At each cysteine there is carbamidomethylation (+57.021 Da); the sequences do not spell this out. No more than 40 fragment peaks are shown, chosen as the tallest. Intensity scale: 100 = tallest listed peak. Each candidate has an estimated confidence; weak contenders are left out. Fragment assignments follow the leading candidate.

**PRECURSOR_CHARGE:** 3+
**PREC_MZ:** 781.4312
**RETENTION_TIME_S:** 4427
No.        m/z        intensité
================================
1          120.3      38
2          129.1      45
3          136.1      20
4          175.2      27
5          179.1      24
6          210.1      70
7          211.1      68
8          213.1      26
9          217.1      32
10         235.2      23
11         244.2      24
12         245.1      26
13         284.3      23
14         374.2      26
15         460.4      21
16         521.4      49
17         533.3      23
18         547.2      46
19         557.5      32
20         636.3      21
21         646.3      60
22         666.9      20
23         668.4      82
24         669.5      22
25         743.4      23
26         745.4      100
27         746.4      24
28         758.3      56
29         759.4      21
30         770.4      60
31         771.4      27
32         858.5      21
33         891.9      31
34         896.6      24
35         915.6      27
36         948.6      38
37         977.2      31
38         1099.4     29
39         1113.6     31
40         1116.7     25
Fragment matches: 175.2 y1 +R, 460.4 y4 +GVE, 547.2 y5 +S, 646.3 y6 +V, 745.4 y7 +V, 858.5 y8 +I, 915.6 y9 +G, 1116.7 y11 +SN, 136.1 b2^2 +LR, 770.4 b5 +WWQ, 1113.6 b8 +PFV, 557.5 b8^2, 120.3 imm(F), 746.4 y7 13C, 771.4 b5 13C
Best hit: LRWWQPFVISNGIVVSGVER
Probability correct: 0.99
Lower-ranked matches: n/a
Modifications: none
Elemental formula: C110H168N30O27
Theoretical neutral mass: 2341.2695 Da
Mass error: +1.0 ppm
Explained intensity: 40%
Species: Homo sapiens
Observed mass: 2341.272 Da
Order not shown by the fragments: L1-R2, W3-Q5, P6-V8, S10-N11, G17-E19

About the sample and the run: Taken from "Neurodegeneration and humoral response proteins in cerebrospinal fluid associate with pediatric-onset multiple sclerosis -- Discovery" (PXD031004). The biological source of the sample is Homo sapiens. Sample conditions: material: cerebrospinal fluid; time: first demyelinating attack. The protease used was trypsin. Instrument used: Orbitrap Fusion. Expect fragment mass errors of up to 0.5 m/z.